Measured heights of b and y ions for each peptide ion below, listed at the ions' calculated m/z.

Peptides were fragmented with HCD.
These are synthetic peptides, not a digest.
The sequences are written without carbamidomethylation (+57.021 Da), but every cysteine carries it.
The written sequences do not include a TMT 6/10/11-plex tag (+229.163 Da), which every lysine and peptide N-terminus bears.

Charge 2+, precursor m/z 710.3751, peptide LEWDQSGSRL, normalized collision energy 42
#1 132.102 [40] (y1)
#2 288.203 [60] (y2)
#3 343.254 [589] (b1)
#4 375.235 [50] (y3)
#5 432.257 [100] (y4)
#6 472.297 [869] (b2)
#7 519.289 [120] (y5)
#8 644.828 [120] (b9^2)
#9 647.347 [999] (y6)
#10 658.376 [200] (b3)
#11 762.374 [130] (y7)
#12 773.403 [969] (b4)
#13 901.462 [190] (b5)
#14 948.453 [230] (y8)
#15 988.494 [70] (b6)
#16 1045.515 [70] (b7)
#17 1077.496 [260] (y9)

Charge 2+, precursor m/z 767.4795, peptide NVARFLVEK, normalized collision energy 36
#1 344.213 [260] (b1)
#2 376.276 [999] (y1)
#3 443.282 [210] (b2)
#4 505.318 [380] (y2)
#5 510.824 [50] (y6^2)
#6 514.319 [180] (b3)
#7 515.324 [50] (b7^2)
#8 546.342 [70] (y7^2)
#9 579.845 [140] (b8^2)
#10 595.877 [120] (y8^2)
#11 604.387 [240] (y3)
#12 670.420 [260] (b4)
#13 717.471 [230] (y4)
#14 864.539 [360] (y5)
#15 930.572 [90] (b6)
#16 1029.641 [140] (b7)
#17 1091.677 [100] (y7)
#18 1158.683 [599] (b8)

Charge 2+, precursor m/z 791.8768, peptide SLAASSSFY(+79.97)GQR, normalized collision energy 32
#1 175.119 [939] (y1)
#2 303.178 [100] (y2)
#3 317.202 [979] (b1)
#4 360.199 [170] (y3)
#5 430.286 [909] (b2)
#6 501.323 [999] (b3)
#7 572.361 [709] (b4)
#8 603.229 [110] (y4)
#9 659.393 [370] (b5)
#10 746.425 [280] (b6)
#11 750.297 [120] (y5)
#12 833.457 [260] (b7)
#13 837.329 [210] (y6)
#14 924.361 [240] (y7)
#15 980.525 [190] (b8)
#16 1011.393 [380] (y8)
#17 1082.430 [380] (y9)
#18 1153.467 [400] (y10)
#19 1223.555 [140] (b9)
#20 1266.551 [210] (y11)
#21 1280.576 [80] (b10)
#22 1408.635 [220] (b11)

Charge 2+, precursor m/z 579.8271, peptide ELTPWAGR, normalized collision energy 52
#1 175.119 [509] (y1)
#2 232.140 [140] (y2)
#3 303.178 [110] (y3)
#4 359.213 [999] (b1)
#5 472.297 [679] (b2)
#6 489.257 [60] (y4)
#7 573.345 [569] (b3)
#8 586.310 [190] (y5)
#9 800.441 [50] (y7)

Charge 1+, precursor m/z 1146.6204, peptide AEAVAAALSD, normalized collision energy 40
#1 221.077 [10] (y2)
#2 301.207 [280] (b1)
#3 430.250 [999] (b2)
#4 501.287 [979] (b3)
#5 600.355 [559] (b4)
#6 671.393 [440] (b5)
#7 742.430 [200] (b6)
#8 813.467 [40] (b7)

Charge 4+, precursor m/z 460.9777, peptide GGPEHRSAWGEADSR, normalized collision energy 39
#1 175.119 [719] (y1)
#2 262.151 [999] (y2)
#3 287.192 [150] (b1)
#4 288.494 [30] (b6^3)
#5 317.505 [20] (b7^3)
#6 344.213 [979] (b2)
#7 354.187 [70] (b5^2)
#8 377.178 [180] (y3)
#9 422.218 [30] (b10^3)
#10 432.238 [200] (b6^2)
#11 441.266 [100] (b3)
#12 448.215 [200] (y4)
#13 475.754 [110] (b7^2)
#14 511.272 [130] (b8^2)
#15 570.308 [619] (b4)
#16 577.258 [70] (y5)
#17 604.312 [70] (b9^2)
#18 632.823 [150] (b10^2)
#19 634.279 [150] (y6)
#20 636.297 [30] (y11^2)
#21 697.344 [50] (b11^2)
#22 707.367 [110] (b5)

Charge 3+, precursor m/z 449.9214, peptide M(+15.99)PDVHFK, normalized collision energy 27
#1 330.705 [549] (y3^2)
#2 376.276 [240] (y1)
#3 377.206 [50] (b1)
#4 380.239 [999] (y4^2)
#5 413.210 [210] (b5^2)
#6 486.279 [30] (y6^2)
#7 486.744 [20] (b6^2)
#8 523.344 [609] (y2)
#9 589.285 [270] (b3)
#10 660.403 [30] (y3)
#11 688.354 [110] (b4)

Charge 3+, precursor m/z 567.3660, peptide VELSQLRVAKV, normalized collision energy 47
#1 118.086 [10] (y1)
#2 329.239 [480] (b1)
#3 401.279 [30] (y5^2)
#4 457.821 [30] (y6^2)
#5 458.281 [999] (b2)
#6 475.344 [310] (y2)
#7 521.850 [10] (y7^2)
#8 528.324 [80] (b7^2)
#9 546.381 [559] (y3)
#10 565.366 [30] (y8^2)
#11 571.365 [480] (b3)
#12 577.858 [20] (b8^2)
#13 613.377 [30] (b9^2)
#14 621.908 [110] (y9^2)
#15 645.450 [300] (y4)
#16 658.397 [340] (b4)
#17 686.430 [90] (y10^2)
#18 786.456 [270] (b5)
#19 899.540 [80] (b6)
#20 1042.693 [10] (y7)
#21 1129.725 [20] (y8)
#22 1225.747 [30] (b9)
#23 1371.852 [50] (y10)

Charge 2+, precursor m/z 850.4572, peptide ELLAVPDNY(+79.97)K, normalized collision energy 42
#1 359.213 [999] (b1)
#2 376.276 [230] (y1)
#3 472.297 [829] (b2)
#4 473.218 [20] (y5^2)
#5 585.381 [849] (b3)
#6 619.305 [80] (y2)
#7 656.418 [829] (b4)
#8 733.348 [220] (y3)
#9 755.486 [160] (b5)
#10 848.375 [40] (y4)
#11 945.428 [310] (y5)
#12 1044.496 [20] (y6)
#13 1115.534 [10] (y7)

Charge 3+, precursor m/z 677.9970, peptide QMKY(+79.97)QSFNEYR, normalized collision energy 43
#1 120.081 [190] (immonium F)
#2 175.119 [709] (y1)
#3 338.182 [999] (y2)
#4 358.229 [519] (b1)
#5 423.767 [230] (b3^2)
#6 467.225 [60] (y3)
#7 489.269 [140] (b2)
#8 545.282 [70] (b4^2)
#9 581.268 [70] (y4)
#10 609.311 [70] (b5^2)
#11 652.827 [40] (b6^2)
#12 726.362 [10] (b7^2)
#13 728.336 [60] (y5)
#14 772.361 [10] (y9^2)
#15 783.383 [50] (b8^2)
#16 815.368 [80] (y6)
#17 837.881 [10] (y10^2)
#18 846.527 [10] (b3)
#19 929.436 [20] (b10^2)
#20 943.427 [40] (y7)
#21 1186.456 [10] (y8)